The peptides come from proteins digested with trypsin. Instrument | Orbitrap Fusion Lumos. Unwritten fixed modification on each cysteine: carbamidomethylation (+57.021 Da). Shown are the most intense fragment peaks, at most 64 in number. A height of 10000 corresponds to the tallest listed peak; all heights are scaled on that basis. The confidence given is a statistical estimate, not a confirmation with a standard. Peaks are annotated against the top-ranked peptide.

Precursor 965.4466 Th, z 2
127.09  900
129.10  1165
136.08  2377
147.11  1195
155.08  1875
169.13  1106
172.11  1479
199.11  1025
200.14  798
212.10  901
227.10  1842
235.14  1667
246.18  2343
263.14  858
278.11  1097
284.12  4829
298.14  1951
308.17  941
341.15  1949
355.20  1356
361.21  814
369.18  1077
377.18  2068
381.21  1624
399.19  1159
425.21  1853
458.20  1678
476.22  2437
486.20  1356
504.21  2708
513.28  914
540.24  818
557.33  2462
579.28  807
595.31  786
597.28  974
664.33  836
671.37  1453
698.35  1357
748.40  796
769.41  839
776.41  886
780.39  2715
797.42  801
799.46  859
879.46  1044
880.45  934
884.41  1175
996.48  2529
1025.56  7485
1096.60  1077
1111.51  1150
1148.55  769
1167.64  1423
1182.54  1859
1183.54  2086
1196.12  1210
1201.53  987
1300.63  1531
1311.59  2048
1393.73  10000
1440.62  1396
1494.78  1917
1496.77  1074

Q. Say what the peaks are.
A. 996.48 is y(8); 136.08 is immonium Y; 1183.54 is y(10) iso1; 377.18 is b(3); 1311.59 is y(11); 1182.54 is y(10); 425.21 is y(3); 235.14 is a(2); 1440.62 is y(12); 1111.51 is y(9); 263.14 is b(2); 540.24 is y(4)

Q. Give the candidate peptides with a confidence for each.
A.
  YVNLEEADNQTLDSYR (secure, 99%)

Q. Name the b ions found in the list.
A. b2 and b3.

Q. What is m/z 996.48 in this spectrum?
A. The identity of the m/z 996.48 peak is y(8): the last 8 residues (NQTLDSYR), charge 1+.

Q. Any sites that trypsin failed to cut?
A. No missed sites.

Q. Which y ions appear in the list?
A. y3, y4, y8, y9, y10, y11 and y12.